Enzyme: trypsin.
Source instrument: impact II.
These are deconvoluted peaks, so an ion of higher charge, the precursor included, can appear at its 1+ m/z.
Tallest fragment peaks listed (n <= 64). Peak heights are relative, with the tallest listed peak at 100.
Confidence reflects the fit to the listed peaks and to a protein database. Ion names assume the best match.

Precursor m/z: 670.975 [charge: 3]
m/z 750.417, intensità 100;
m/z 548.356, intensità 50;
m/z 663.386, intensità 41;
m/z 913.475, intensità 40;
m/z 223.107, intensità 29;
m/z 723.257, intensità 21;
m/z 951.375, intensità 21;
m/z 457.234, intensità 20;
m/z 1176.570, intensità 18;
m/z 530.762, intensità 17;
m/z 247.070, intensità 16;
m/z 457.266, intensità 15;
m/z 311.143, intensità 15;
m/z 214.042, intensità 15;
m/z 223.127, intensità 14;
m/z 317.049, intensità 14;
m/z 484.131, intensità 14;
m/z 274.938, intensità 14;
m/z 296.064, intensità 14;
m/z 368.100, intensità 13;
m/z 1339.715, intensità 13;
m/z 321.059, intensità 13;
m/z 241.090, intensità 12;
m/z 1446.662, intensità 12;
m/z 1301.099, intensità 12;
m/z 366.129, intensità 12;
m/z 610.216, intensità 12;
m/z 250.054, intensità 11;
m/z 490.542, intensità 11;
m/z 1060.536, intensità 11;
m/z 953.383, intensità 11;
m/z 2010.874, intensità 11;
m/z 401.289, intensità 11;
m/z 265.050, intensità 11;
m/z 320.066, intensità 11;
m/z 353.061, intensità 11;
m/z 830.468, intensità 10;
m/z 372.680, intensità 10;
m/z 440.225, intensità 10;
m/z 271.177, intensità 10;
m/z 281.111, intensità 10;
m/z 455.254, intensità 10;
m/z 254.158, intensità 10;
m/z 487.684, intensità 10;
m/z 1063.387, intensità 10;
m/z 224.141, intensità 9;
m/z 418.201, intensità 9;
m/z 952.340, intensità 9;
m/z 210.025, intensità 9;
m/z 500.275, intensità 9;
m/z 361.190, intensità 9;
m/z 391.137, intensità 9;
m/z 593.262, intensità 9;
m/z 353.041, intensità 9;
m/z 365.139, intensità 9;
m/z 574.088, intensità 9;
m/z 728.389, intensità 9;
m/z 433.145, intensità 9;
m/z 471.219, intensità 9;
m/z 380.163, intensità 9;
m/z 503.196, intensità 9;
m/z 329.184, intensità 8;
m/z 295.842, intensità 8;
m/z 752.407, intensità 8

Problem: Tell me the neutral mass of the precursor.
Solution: Evaluating 3 × (m/z − 1.00728) gives 2009.903 Da.

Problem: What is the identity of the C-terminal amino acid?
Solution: Arginine, written R.

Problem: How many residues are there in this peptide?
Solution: Number of residues: 16.

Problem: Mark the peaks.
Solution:
223.107,a2+
271.177,y2-NH3+
366.129,b3+
401.289,y3+
457.234,y7++
471.219,int NENL
548.356,y4+
663.386,y5+
723.257,b6+
750.417,y6+
913.475,y7+
951.375,b8+
1060.536,y8+

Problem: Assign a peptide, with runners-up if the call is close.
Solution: SYDNENLDFYSDFILR - 0.99